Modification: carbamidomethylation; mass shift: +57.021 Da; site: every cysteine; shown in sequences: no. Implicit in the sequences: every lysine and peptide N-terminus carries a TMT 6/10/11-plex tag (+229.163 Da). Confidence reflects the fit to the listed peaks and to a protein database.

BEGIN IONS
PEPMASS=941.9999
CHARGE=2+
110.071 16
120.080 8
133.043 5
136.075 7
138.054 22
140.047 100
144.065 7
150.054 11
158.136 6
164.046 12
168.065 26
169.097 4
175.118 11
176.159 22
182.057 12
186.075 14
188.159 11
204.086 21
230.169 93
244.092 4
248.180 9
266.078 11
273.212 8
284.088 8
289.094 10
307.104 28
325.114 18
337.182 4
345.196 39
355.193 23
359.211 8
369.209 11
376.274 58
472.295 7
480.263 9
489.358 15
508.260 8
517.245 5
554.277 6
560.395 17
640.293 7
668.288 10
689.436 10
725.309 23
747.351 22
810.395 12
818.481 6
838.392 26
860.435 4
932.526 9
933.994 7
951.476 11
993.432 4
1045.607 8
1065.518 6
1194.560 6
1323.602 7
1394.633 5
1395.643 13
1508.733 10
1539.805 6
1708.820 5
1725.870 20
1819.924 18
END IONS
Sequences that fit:
1. DYCGIINEEAIK (0.99)
Modified residues: only the fixed ones; Explained intensity: 41%; Species: Nematostella vectensis
Fragment ions:
376.27	y1+
489.36	y2+
560.40	y3+
689.44	y4+
818.48	y5+
932.53	y6+
1045.61	y7+
345.20	b1+
508.26	b2+
668.29	b3+
725.31	b4+
838.39	b5+
951.48	b6+
1065.52	b7+
1194.56	b8+
1323.60	b9+
1394.63	b10+
480.26	a2+
640.29	a3+
810.40	a5+
133.04	C(cam) immonium
136.08	Y immonium
230.17	tag ion

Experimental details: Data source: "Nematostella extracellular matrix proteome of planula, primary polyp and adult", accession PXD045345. Taxon: Nematostella vectensis. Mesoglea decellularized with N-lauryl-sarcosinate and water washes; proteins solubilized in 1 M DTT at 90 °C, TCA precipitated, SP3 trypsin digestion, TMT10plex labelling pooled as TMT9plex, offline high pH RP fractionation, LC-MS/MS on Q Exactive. The sample: material: decellularized mesoglea (extracellular matrix). Peptides were produced with trypsin as the protease. The instrument was Q Exactive.